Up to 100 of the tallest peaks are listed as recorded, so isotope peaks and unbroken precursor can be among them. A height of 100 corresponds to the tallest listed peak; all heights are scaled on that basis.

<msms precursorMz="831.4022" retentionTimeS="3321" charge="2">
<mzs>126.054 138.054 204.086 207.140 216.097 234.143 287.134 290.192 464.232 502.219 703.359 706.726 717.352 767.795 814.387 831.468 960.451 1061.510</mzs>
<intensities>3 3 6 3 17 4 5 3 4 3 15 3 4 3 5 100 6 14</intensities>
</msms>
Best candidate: TNANTVTEQPAATESK, probability 99%
Modifications: none
Elemental formula: C67H112N20O29
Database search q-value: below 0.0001
Protein: PID domain-containing protein (TRIADDRAFT_58883, B3S3X8)
Residues: 255-270
Residues the ladder does not order: T1-N2, N4-T5, E8-Q9, P10-A12, T13-E14, S15-K16
Annotation: y2 = 234.14; y4 = 464.23; y7 = 703.36; y9 = 960.45; y10 = 1061.51; b2 = 216.10; b3 = 287.13; b5 = 502.22; y8-NH3 = 814.39

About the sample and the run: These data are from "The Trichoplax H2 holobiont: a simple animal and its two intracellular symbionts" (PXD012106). The sample was sourced from Trichoplax sp. H2. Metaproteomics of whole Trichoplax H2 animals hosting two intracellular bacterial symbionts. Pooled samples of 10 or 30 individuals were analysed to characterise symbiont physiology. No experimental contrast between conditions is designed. Sample details: material: whole animals. Peptides were produced with trypsin as the protease. Instrument: Q Exactive (fragmentation by HCD).